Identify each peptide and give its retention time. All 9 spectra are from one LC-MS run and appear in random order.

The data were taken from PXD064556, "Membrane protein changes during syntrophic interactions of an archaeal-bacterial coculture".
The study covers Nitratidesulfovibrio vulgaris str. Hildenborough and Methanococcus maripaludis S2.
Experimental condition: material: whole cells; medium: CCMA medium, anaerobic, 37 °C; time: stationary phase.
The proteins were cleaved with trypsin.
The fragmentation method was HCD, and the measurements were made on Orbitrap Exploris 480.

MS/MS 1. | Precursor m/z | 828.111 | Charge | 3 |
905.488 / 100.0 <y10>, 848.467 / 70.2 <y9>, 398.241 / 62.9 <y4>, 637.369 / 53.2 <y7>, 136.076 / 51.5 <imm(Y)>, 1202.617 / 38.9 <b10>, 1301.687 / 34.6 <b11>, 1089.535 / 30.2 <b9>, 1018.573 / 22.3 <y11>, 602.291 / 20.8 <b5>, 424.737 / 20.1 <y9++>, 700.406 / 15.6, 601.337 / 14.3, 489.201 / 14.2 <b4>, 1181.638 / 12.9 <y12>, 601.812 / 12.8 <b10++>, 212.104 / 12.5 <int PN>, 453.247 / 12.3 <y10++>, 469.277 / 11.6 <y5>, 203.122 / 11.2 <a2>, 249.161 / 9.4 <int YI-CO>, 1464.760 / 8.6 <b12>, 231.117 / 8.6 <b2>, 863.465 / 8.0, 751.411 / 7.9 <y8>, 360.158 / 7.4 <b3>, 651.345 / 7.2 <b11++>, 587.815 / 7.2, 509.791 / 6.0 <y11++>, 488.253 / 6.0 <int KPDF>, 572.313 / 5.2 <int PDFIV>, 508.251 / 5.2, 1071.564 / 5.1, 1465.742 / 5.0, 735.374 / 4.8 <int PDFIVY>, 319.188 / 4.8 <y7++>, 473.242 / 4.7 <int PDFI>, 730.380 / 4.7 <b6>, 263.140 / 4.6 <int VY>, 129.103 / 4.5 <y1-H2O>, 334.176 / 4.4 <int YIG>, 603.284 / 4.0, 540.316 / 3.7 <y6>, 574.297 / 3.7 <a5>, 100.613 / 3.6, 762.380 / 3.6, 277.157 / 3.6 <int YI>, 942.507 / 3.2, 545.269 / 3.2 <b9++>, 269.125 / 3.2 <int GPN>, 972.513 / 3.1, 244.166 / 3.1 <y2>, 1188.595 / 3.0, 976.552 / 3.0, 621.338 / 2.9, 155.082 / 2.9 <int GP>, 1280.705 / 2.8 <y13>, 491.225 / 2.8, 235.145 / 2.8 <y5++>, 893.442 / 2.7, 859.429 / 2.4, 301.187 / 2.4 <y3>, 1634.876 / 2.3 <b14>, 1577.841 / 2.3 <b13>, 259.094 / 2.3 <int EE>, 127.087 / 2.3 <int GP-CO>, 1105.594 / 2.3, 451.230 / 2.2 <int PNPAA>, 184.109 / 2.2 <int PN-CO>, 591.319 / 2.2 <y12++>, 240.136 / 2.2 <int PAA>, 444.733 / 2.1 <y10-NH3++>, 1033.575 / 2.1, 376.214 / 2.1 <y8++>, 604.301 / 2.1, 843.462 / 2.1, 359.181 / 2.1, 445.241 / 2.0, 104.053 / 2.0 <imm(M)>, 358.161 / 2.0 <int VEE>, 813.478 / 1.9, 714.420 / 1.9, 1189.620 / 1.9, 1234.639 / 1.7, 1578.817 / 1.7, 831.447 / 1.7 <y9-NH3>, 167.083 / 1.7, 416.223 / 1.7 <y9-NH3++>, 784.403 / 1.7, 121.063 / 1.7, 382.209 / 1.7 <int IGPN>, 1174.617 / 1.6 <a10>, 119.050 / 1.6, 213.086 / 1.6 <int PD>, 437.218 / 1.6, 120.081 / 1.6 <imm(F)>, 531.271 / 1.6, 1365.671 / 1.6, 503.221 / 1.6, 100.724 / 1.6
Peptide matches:
  MVEEIKPDFIVYIGPNPAAPGPK, 99%
Elution time: 35.9 minutes

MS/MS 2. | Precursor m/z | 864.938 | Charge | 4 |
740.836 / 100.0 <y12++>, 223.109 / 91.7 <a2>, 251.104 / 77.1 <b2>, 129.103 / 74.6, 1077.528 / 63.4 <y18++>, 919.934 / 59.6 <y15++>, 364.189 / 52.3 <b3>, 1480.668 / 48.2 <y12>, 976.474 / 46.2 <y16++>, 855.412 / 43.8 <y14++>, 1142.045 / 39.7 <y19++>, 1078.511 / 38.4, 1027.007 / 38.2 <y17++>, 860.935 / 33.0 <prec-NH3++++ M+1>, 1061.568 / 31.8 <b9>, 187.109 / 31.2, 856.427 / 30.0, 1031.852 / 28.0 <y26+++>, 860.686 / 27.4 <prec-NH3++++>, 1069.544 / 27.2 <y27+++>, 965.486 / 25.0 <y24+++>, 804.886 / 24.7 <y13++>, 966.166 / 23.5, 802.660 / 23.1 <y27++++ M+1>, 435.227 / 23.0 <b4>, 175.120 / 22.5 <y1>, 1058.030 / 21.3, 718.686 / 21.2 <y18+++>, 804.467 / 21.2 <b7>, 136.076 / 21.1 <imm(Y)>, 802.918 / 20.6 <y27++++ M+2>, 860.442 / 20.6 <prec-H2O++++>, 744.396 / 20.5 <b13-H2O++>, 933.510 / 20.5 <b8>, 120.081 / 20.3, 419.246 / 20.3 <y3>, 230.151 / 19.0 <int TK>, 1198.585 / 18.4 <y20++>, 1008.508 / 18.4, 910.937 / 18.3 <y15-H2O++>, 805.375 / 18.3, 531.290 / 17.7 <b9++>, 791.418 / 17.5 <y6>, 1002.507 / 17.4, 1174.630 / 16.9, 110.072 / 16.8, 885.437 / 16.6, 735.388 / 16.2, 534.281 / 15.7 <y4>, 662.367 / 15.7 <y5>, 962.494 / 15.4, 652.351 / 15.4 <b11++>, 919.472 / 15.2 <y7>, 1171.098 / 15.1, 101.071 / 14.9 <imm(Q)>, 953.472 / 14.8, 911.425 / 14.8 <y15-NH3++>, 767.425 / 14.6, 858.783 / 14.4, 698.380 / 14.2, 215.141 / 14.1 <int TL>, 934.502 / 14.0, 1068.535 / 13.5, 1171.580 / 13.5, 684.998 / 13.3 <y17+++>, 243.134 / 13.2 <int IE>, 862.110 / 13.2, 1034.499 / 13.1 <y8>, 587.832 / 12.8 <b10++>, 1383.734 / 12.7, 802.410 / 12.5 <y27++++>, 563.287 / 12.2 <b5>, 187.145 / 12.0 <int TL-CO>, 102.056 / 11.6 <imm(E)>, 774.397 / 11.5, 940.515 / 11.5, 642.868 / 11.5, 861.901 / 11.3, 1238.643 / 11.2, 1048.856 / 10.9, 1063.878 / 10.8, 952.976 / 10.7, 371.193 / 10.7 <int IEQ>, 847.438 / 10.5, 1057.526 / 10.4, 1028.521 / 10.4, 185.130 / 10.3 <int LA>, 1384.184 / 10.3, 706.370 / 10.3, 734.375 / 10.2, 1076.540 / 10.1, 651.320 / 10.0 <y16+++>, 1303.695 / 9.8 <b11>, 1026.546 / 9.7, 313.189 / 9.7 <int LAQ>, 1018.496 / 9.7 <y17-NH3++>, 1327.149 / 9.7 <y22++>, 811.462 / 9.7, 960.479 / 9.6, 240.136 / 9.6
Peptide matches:
  SYLAQKIEQLETTLETKPMSMDQEKDMIR, 99%
Elution time: 40.6 minutes

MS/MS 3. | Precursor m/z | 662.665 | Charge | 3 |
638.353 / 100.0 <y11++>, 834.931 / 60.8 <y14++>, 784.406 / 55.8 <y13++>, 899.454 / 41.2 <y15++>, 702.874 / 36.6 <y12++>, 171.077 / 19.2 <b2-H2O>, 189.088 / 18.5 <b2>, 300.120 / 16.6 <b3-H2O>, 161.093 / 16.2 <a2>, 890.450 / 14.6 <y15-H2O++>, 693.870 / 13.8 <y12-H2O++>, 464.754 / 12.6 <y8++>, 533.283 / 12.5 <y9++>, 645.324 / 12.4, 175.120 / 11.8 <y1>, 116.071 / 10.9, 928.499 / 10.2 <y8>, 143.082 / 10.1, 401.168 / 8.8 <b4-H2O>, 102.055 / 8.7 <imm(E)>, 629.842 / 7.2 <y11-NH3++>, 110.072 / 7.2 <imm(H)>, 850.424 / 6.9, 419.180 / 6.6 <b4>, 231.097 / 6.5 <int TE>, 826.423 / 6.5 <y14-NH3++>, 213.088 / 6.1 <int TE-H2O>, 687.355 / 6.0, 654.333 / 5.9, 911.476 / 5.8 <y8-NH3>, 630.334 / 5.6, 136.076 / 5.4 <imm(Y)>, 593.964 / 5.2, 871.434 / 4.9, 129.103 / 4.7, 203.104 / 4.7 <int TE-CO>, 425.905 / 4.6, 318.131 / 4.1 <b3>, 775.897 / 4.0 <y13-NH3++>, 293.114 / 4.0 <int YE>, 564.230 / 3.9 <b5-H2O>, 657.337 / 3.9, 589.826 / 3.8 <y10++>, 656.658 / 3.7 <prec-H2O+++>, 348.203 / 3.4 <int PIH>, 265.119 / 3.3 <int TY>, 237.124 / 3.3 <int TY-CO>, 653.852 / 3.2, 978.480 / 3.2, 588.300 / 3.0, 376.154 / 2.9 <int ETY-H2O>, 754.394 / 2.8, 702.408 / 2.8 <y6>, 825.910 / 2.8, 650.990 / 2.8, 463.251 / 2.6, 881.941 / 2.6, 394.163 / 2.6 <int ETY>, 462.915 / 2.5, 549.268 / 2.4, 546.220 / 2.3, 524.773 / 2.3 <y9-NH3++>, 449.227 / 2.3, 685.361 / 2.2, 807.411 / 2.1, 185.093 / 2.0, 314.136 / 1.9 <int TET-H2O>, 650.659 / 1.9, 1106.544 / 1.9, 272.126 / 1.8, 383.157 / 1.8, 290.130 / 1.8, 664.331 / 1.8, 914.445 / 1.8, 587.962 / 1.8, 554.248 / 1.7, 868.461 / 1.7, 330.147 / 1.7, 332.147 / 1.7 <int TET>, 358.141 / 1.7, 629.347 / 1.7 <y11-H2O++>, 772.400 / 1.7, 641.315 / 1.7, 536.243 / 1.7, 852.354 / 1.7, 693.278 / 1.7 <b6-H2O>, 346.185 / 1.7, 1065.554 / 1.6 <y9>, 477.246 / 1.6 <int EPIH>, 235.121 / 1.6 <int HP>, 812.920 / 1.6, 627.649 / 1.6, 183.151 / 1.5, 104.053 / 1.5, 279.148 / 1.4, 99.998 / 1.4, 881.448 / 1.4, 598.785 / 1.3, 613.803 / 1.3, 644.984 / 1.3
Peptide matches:
  STETYEPIHPETVGNRR, 99%
Elution time: 14.4 minutes

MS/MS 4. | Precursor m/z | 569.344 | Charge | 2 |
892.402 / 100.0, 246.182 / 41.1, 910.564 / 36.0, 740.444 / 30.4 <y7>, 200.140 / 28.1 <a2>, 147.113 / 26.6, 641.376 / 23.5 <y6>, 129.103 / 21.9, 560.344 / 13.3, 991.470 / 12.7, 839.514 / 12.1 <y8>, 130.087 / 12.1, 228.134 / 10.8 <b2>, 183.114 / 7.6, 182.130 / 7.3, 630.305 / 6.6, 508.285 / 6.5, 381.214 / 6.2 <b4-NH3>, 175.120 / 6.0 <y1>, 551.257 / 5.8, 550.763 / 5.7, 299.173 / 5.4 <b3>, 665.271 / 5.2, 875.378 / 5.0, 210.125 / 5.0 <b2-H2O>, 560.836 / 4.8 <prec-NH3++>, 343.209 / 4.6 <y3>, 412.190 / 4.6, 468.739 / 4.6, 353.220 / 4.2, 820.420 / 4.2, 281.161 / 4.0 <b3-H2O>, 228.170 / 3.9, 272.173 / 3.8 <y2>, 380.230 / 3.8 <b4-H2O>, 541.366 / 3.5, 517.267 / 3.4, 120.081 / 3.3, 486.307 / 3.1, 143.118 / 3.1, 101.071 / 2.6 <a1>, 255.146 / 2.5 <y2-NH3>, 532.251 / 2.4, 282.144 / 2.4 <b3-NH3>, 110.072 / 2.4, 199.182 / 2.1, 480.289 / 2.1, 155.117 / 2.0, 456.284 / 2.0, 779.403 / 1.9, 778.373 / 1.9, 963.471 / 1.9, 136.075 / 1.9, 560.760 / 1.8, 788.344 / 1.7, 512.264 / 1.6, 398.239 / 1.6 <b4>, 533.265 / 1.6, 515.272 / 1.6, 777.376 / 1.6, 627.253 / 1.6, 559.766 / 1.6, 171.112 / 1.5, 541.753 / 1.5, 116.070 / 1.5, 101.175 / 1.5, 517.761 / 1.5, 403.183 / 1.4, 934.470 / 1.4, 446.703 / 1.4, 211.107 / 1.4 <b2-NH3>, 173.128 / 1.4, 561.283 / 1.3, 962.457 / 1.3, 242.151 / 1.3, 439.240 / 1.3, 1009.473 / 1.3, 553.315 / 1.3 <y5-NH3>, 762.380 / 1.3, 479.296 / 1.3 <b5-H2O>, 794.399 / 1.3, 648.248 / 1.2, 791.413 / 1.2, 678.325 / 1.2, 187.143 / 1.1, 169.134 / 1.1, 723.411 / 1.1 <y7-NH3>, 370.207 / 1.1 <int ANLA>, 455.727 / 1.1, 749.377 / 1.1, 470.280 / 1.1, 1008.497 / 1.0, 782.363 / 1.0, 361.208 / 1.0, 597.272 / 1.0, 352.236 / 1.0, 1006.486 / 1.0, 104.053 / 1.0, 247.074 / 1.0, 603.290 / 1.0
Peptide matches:
  QVAVVANLAPR, 99%
Further peaks fit a co-eluting peptide: NIMRDFDVK (2+), giving y1 147.113 | y2 246.182 | y3 361.208 | b5 630.305 | b6 777.376 | y6 779.403 | b7 892.402 | b8 991.470
Elution time: 22.9 minutes

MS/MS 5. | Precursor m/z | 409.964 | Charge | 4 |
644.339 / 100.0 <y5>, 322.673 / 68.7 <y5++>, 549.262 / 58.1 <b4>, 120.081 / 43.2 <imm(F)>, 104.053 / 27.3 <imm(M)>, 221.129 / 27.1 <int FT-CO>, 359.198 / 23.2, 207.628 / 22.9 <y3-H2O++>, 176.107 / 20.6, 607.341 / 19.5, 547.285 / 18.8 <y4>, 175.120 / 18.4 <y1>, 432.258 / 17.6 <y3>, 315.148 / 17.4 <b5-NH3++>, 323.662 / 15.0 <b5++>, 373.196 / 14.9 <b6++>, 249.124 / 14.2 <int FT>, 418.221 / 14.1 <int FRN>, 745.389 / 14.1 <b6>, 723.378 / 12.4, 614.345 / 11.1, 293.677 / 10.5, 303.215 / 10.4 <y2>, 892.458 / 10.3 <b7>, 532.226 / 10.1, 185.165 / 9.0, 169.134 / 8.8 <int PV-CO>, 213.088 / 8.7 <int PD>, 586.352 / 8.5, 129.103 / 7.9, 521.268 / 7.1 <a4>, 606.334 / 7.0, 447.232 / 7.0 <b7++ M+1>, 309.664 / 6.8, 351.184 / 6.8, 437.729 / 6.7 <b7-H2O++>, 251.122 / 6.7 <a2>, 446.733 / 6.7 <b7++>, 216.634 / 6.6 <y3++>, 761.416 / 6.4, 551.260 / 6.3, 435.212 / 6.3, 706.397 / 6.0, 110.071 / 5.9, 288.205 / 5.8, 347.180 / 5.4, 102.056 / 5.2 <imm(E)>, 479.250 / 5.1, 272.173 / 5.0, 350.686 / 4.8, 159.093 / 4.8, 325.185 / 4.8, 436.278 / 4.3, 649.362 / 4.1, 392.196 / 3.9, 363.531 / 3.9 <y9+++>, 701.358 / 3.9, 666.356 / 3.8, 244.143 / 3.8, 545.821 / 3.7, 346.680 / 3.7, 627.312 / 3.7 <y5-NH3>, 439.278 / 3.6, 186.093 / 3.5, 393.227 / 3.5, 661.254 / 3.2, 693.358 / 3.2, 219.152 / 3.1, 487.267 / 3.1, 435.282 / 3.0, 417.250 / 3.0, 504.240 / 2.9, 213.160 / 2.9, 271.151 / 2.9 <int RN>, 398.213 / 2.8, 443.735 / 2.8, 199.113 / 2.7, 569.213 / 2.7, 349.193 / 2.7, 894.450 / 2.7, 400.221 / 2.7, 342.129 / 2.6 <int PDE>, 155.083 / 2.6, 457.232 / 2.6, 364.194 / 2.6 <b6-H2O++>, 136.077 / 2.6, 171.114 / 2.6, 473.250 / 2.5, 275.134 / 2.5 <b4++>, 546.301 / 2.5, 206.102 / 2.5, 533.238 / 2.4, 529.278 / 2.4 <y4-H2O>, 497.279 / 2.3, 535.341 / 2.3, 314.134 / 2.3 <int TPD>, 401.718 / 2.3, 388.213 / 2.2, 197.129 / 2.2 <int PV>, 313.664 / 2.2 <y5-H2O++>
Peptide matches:
  MFRNPVFTPDEKR, 99%
Elution time: 19.7 minutes

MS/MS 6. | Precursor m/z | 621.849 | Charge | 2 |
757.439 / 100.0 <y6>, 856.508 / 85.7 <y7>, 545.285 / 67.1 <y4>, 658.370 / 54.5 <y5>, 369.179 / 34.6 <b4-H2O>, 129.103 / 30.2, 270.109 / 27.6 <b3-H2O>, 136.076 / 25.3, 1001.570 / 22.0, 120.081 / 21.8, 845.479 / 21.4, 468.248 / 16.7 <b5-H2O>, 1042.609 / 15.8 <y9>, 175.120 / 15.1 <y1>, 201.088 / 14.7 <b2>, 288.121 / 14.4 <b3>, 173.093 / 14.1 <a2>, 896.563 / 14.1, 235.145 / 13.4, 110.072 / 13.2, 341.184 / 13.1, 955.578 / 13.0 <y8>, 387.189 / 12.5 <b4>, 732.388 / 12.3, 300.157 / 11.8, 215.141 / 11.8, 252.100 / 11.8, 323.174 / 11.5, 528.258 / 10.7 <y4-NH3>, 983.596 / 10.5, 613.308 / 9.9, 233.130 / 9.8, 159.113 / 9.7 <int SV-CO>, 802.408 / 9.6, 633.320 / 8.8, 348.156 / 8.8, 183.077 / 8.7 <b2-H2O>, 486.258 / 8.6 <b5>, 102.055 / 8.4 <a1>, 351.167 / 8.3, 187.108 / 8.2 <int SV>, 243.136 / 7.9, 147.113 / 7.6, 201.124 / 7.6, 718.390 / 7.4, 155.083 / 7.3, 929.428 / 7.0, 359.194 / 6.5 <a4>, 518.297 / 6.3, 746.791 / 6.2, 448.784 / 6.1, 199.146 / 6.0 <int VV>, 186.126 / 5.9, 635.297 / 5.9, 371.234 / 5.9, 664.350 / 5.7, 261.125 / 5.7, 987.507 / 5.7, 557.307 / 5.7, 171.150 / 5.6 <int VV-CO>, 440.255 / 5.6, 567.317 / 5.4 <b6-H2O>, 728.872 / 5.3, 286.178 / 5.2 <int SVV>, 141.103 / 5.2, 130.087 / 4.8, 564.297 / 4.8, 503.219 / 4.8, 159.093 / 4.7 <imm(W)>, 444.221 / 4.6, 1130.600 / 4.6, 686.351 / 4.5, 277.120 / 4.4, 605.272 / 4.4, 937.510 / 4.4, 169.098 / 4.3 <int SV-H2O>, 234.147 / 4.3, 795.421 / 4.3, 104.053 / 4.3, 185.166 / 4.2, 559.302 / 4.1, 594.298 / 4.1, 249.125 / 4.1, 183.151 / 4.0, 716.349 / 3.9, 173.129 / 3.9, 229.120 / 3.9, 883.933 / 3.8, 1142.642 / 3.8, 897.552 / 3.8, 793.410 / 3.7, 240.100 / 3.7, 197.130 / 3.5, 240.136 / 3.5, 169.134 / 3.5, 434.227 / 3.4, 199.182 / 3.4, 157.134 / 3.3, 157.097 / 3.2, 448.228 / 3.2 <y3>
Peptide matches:
  EASVVVLPSWR, 99%
Elution time: 32.4 minutes

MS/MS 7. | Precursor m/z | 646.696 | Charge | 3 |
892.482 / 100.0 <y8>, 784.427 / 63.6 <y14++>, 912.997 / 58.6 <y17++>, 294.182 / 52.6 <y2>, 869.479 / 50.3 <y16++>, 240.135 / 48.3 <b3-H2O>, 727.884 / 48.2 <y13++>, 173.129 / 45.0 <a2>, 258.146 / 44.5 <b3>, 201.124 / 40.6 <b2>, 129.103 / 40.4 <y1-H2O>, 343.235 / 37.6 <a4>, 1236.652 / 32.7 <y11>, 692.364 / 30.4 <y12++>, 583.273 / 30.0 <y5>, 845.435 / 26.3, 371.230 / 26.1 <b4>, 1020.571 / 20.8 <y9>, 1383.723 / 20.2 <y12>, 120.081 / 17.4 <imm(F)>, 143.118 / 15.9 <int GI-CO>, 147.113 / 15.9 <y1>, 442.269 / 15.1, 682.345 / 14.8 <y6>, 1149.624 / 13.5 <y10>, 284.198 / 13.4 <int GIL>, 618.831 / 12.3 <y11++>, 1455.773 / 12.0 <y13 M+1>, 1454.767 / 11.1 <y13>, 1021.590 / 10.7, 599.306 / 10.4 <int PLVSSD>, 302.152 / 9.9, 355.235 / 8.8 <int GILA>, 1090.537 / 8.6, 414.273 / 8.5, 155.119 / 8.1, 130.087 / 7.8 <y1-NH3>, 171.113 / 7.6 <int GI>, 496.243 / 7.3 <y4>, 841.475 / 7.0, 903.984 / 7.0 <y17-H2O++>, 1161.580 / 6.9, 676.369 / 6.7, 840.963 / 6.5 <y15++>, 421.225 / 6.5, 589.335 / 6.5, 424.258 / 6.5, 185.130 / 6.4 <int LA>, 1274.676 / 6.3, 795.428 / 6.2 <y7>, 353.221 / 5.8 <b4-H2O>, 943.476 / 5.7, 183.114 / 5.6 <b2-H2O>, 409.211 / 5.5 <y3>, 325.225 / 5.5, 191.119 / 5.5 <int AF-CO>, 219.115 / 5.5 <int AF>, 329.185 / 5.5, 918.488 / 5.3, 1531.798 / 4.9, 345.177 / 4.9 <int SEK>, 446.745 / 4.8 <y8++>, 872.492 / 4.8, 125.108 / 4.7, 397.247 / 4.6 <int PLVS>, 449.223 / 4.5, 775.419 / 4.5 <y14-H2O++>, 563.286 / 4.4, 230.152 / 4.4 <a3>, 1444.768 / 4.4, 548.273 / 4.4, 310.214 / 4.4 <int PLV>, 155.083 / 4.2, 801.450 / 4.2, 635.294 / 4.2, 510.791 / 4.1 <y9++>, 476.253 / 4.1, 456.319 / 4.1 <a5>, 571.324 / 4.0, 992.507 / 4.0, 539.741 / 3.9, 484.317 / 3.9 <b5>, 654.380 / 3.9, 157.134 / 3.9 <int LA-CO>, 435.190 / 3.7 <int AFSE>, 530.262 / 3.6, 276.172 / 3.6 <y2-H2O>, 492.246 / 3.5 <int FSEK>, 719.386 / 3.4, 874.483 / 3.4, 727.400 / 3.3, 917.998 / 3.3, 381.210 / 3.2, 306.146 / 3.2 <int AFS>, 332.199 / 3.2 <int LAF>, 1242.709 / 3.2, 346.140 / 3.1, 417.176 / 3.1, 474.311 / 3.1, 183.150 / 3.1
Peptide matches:
  LSGILAFSEKPLVSSDFK, 99%
Elution time: 35.1 minutes

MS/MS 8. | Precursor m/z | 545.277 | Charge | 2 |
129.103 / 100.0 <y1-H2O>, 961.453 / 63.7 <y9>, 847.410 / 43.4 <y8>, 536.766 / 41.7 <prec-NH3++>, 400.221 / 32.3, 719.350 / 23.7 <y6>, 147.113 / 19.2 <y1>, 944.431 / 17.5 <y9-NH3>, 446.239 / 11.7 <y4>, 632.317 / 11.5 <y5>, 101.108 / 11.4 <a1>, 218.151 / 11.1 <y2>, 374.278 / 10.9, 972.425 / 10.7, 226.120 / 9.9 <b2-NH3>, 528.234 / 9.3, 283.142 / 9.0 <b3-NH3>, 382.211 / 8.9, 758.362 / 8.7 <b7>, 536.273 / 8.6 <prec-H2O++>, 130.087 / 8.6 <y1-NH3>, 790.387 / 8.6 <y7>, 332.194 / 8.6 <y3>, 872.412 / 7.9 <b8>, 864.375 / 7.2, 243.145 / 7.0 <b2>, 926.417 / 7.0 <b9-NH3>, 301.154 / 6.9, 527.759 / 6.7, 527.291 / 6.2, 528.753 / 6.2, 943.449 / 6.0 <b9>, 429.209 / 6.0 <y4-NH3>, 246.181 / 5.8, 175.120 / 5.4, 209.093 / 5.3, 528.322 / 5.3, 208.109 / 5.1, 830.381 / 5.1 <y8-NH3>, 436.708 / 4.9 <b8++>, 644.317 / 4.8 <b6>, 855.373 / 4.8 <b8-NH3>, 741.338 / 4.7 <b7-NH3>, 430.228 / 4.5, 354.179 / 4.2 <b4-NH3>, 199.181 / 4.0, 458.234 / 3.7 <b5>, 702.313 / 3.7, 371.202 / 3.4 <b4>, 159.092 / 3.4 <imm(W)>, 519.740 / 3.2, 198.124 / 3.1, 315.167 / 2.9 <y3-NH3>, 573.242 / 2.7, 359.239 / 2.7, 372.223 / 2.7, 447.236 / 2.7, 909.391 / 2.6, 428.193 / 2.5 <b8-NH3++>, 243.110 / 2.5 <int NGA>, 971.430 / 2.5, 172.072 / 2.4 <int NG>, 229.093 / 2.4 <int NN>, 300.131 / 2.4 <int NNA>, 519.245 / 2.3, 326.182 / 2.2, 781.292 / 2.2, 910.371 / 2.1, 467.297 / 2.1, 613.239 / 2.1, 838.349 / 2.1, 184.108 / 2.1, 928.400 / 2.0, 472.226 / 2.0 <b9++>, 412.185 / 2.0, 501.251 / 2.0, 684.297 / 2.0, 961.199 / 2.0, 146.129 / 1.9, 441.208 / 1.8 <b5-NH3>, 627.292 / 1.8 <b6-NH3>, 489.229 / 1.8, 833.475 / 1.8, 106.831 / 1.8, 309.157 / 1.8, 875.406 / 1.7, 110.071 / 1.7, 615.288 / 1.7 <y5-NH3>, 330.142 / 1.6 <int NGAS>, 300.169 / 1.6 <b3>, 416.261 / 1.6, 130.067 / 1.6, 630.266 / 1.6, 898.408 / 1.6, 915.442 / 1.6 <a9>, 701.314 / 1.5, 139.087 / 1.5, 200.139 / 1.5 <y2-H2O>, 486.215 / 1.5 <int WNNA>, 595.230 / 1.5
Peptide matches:
  KNGASWNNAK, 99%
Elution time: 7.6 minutes

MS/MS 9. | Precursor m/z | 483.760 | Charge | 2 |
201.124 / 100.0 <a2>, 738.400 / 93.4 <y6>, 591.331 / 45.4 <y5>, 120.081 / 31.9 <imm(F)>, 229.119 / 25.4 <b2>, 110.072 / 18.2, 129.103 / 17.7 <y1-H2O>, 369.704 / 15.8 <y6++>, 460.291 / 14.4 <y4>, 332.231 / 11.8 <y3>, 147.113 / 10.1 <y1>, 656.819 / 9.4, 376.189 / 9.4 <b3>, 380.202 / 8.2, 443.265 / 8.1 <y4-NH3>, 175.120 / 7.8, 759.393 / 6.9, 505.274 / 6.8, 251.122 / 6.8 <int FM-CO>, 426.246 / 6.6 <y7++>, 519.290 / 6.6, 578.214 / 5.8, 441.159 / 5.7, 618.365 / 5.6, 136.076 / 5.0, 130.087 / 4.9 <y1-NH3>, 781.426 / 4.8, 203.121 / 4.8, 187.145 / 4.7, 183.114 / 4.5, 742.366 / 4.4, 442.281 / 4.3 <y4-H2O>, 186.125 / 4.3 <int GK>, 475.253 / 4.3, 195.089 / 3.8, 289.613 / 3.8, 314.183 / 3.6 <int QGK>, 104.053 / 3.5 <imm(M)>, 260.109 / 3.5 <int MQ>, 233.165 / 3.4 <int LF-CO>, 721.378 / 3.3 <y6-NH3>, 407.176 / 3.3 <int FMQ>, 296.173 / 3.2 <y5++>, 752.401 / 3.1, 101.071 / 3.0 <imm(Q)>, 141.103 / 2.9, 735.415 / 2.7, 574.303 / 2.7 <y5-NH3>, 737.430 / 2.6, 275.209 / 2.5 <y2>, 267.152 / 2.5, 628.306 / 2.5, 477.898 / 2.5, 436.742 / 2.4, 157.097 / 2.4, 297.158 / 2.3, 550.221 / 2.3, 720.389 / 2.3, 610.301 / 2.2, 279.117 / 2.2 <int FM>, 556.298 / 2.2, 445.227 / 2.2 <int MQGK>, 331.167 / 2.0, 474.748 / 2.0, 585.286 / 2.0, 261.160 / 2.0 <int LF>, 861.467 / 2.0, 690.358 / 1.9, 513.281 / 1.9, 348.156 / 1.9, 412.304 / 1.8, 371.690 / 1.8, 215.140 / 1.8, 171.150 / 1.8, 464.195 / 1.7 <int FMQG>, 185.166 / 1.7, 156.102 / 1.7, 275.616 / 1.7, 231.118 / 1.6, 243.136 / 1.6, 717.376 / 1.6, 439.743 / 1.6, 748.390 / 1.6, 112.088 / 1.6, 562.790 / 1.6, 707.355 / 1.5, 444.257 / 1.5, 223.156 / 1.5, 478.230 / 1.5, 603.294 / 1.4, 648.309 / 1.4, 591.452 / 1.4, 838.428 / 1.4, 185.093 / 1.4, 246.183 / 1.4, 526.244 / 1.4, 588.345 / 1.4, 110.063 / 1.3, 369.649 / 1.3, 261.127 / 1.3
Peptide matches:
  DLFMQGKK, 99%
Elution time: 16.4 minutes